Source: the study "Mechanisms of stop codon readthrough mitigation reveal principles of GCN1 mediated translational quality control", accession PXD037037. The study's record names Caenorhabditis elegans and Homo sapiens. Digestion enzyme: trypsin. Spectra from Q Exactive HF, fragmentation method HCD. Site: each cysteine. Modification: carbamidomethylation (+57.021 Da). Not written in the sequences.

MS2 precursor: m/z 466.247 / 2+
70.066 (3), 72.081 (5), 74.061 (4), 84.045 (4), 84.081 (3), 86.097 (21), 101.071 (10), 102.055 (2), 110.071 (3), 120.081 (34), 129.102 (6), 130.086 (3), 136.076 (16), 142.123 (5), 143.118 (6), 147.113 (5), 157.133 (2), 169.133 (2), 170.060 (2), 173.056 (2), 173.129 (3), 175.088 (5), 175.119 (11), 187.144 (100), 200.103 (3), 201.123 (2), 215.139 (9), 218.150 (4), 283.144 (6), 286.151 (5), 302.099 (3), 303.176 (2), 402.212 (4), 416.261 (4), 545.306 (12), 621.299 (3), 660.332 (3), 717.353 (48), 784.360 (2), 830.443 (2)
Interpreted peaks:
- a1, 74.06
- E-18 immonium, 84.05
- L/I immonium, 86.10
- Q immonium, 101.07
- E immonium, 102.06
- int GD, 173.06
- y1, 175.12
- a2, 187.14
- b2, 215.14
- y2-17, 286.15
- int GDE, 302.10
- y2, 303.18
- y3, 416.26
- y4, 545.31
- y5, 660.33
- y6, 717.35
- y7, 830.44
Best hit: TIGDEIQR
Certainty: 0.99
Modified residues: none | Elemental formula: C38H66N12O15 | Theoretical neutral mass: 930.4771 Da | Matched intensity: 66% | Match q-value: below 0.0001